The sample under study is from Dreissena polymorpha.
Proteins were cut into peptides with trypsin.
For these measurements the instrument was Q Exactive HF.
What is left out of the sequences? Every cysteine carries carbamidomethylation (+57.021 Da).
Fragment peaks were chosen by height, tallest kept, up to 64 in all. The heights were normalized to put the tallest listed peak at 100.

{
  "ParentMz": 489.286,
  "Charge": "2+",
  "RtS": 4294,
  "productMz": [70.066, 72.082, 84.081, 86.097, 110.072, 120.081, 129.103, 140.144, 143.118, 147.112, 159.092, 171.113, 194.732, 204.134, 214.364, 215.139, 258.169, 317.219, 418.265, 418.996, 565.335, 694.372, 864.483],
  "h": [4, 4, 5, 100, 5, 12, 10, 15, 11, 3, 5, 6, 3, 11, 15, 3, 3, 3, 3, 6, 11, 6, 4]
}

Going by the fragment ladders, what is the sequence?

In neutral form, the 2+ precursor at m/z 489.286 has a mass of 976.557 Da.

The y ions, taken from the C-terminus, build up from water plus a proton (19.018):
y1 147.112: +128.094 = K
y2 204.134: +57.022 = G
y3 317.219: +113.085 = L/I
y4 418.265: +101.046 = T
y5 565.335: +147.070 = F
y6 694.372: +129.037 = E
y8 864.483: +170.111 = a gap (could be A + V, or G + L/I, in either order)
Spacing between the final y ion and MH+: 113.08 = L/I

These steps get as far as L(170.111 Da)EFTLGK, leaving the gaps open. L is written for L/I.

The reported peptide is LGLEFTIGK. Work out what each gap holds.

Gap 170.111 -> GL (170.106)
Peptide mass: 976.559 Da (calculated).

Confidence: very strong, 99%
What each peak is:
86.097: immonium L/I
120.081: immonium F
143.118: a2
565.335: y5
204.134: y2
129.103: y1-18
171.113: b2
694.372: y6
84.081: immonium K-17
864.483: y8
147.112: y1
317.219: y3
418.265: y4
215.139: internal TI